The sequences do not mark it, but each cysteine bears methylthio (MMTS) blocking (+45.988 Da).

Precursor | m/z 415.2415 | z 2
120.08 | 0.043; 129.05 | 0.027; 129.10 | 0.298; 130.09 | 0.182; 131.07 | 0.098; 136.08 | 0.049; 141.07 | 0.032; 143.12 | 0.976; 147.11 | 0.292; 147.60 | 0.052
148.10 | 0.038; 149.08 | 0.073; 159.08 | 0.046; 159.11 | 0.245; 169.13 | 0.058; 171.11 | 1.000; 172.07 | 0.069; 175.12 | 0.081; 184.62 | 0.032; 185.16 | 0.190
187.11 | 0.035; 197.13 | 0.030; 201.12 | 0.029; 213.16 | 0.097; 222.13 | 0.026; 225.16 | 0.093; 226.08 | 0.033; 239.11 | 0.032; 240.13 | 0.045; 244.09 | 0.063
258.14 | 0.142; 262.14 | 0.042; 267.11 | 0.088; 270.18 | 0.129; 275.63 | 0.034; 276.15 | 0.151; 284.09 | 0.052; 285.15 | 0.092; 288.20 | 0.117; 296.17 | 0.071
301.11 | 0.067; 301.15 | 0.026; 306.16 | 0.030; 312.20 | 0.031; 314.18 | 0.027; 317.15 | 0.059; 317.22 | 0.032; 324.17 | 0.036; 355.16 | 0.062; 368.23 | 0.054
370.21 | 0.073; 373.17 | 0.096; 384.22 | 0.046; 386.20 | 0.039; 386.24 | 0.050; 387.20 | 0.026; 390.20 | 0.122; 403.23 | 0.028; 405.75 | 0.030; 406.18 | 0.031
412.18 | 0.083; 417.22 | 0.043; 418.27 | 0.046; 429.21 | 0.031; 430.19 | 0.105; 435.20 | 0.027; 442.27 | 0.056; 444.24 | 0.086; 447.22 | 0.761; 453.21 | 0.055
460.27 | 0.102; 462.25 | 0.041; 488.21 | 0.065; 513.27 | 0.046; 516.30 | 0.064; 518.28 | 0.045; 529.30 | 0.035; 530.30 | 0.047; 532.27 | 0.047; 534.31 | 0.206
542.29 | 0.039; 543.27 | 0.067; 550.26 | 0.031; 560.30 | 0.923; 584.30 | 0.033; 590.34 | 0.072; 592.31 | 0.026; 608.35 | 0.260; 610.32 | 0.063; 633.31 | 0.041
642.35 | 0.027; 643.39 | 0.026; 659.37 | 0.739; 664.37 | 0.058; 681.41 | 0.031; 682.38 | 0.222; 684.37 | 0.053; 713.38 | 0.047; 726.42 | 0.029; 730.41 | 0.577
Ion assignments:
  147.11 y1+ +K
  276.15 y2+ +E
  390.20 y3+ +N
  447.22 y4+ +G
  560.30 y5+ +L
  659.37 y6+ +V
  730.41 y7+ +A
  171.11 b2+ +VA
  270.18 b3+ +V
  129.10 y1-H2O+
  130.09 y1-NH3+
  258.14 y2-H2O+
  373.17 y3-NH3+
  429.21 y4-H2O+
  430.19 y4-NH3+
  542.29 y5-H2O+
  543.27 y5-NH3+
  642.35 y6-NH3+
  713.38 y7-NH3+
  143.12 a2+
  172.07 GN internal
  185.16 VL-CO internal
  213.16 VL internal
  226.08 NE-H2O internal
  244.09 NE internal
  285.15 LGN internal
  301.11 GNE internal
  384.22 VLGN internal
ID: VAVLGNEK
Reliability: 99%
Chemical formula: C36H64N10O12; Calculated monoisotopic mass: 828.4705 Da; Matched intensity: 63%; Cleavages seen: 7 of 7; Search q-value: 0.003; From protein: NAD-dependent epimerase/dehydratase domain-containing protein (AXG93_3822s1230, A0A176WJZ0); Residues: 296-303; Organism: Marchantia polymorpha; Measured neutral mass: 828.468 Da

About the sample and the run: Taxon: Marchantia polymorpha. Proteolysis: trypsin. The instrument in this experiment was Orbitrap Exploris 480; ions were fragmented by HCD.